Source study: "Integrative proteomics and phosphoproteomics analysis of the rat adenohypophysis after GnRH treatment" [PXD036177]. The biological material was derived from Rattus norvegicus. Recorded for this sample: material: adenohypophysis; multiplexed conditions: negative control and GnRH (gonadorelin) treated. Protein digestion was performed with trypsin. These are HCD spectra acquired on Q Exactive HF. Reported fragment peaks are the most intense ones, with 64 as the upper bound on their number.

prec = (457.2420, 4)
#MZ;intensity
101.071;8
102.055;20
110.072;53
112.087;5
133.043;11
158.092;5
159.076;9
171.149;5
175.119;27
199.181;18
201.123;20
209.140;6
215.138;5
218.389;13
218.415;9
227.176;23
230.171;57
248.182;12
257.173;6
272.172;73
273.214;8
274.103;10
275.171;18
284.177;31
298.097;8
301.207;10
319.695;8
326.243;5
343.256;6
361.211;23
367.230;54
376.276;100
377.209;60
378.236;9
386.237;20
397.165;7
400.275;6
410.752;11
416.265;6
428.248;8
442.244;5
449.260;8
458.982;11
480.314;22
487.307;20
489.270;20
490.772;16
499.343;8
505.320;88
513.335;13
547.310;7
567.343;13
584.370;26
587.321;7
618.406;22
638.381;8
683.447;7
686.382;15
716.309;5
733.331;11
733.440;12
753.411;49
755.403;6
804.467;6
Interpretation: [+229.1629]-MQEDLC[+57.0215]HVAHK[+229.1629]
Match confidence: 99%
Mods: a TMT 6/10/11-plex tag on the N-terminus, carbamidomethylation on C6 and a TMT 6/10/11-plex tag on K11
Molecular formula: C72[13C]8H130N20[15N]2O22S2
Monoisotopic mass: 1824.9381 Da
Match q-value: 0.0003
Taxon: Rattus norvegicus
Assignments:
101.071,imm. Q
102.055,imm. E
110.072,imm. H
133.043,imm. C(cam)
230.171,whole tag
257.173,y2++
284.177,y3-NH3++
361.211,b1
376.276,y1
397.165,int(C[+57.0215]HV)
410.752,y5++
489.270,b2
490.772,y6++
513.335,y2
547.310,y7++
567.343,y3-NH3
584.370,y3
683.447,y4
716.309,b4-NH3
733.331,b4